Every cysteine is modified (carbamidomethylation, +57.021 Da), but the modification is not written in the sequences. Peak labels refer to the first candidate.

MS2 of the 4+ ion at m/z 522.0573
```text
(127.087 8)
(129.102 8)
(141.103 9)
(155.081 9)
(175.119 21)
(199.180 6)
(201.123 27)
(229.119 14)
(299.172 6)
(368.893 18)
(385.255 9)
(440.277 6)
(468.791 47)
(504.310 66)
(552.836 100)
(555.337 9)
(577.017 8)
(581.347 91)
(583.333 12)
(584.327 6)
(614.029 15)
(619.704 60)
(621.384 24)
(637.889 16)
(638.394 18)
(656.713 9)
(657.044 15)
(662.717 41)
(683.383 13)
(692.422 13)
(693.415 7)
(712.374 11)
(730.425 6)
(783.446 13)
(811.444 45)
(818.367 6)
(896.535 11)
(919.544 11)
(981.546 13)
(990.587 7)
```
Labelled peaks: y1 (175.119); y3 (385.255); y8++ (440.277); y9++ (468.791); y10++ (504.310); y11++ (552.836); y11+++ (368.893); y12++ (581.347); y13++ (637.889); y15++ (730.425); y17+++ (577.017); y18+++ (619.704); y19+++ (662.717); b2 (229.119); b6 (683.383); b7 (811.444); b9 (981.546); y5-NH3 (621.384); y6-NH3 (692.422); y9-NH3 (919.544); y10-NH3 (990.587); a2 (201.123); a7 (783.446); internal-GP-CO (127.087); internal-GP (155.081); internal-LGQ (299.172); y13++ 13C (638.394)
Potential peptides: {"VEQRLGQLGPAGGLAPRPLR": "99%"}
Chemical formula: C91H157N31O25
Monoisotopic mass: 2084.1967 Da
Mass error: +1.6 ppm
Bond coverage: 13 of 19
Measured neutral mass: 2084.200 Da
Order not shown by the fragments: R4-L5, G13-R17, P18-L19

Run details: The sample: run type: standard. Precursors were fragmented using HCD. The sample consists of synthetic peptides.